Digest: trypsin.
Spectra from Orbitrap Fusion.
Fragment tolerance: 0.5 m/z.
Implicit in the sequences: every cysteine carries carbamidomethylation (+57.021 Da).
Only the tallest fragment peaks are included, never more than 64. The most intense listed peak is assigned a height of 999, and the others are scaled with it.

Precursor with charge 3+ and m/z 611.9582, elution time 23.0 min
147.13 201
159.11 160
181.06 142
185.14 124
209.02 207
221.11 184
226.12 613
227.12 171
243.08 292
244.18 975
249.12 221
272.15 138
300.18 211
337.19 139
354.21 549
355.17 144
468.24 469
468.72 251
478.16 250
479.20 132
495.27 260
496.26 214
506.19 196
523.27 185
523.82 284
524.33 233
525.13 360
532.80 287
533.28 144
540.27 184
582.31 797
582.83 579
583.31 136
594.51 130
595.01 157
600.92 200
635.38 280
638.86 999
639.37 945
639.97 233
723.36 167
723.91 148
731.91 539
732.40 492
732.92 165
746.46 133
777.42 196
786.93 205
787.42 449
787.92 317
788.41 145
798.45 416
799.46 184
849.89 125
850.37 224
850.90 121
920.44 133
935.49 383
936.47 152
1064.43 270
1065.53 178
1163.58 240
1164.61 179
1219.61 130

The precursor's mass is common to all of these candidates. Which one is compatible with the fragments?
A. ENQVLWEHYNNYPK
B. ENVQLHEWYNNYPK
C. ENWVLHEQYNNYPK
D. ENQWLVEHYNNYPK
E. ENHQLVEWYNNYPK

Chosen: D (ENQWLVEHYNNYPK). The b and y ions that match come to 9 for A, 6 for B, 4 for C, 12 for D and 5 for E.

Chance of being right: 99%
Peak labels:
  638.86 y10^2
  244.18 y2 or b2
  582.31 y9^2
  226.12 b2-H2O or y2-H2O
  354.21 b3-H2O
  731.91 y11^2
  468.24 y7^2
  798.45 y6
  935.49 y7
  532.80 y8^2
  523.82 y8-H2O^2
  635.38 y5
  1064.43 y8
  1163.58 y9
  786.93 b12-H2O^2 or y12-H2O^2
  147.13 y1
  540.27 b4-H2O
  799.46 y6 isotope
  1164.61 y9 isotope
  1065.53 y8 isotope
  159.11 W immonium
  936.47 y7 isotope